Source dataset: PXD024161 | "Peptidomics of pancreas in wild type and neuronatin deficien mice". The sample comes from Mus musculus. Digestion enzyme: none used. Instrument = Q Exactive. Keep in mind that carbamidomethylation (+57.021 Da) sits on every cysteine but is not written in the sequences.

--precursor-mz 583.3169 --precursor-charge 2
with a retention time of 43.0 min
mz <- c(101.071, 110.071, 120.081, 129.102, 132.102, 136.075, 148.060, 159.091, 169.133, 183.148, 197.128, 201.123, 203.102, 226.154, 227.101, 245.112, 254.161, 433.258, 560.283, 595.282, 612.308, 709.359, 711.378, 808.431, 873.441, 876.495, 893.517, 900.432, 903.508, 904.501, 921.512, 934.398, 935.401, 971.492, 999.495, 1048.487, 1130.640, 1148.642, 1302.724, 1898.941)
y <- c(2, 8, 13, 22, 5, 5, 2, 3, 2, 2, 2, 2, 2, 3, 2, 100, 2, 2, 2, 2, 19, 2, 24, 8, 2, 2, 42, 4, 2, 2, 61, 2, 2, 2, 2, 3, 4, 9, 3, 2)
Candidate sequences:
1) RPGSVDVPLPE | almost certain
Modified residues: none
Formula: C51H84N14O17
Monoisotopic mass: 1164.6139 Da
Protein: Galanin peptides (Gal, P47212)
Order not shown by the fragments: R1-P2, G3-D6
Peaks accounted for: y1 +E = 148.060 | y2 +P = 245.112 | b2 +RP = 254.161 | b6 = 612.308 | b7 +V = 711.378 | b8 +P = 808.431 | b9 +L = 921.512 | y2-H2O = 227.101 | b6-NH3 = 595.282 | b9-H2O = 903.508 | a9 = 893.517 | VP-CO internal = 169.133 | VP internal = 197.128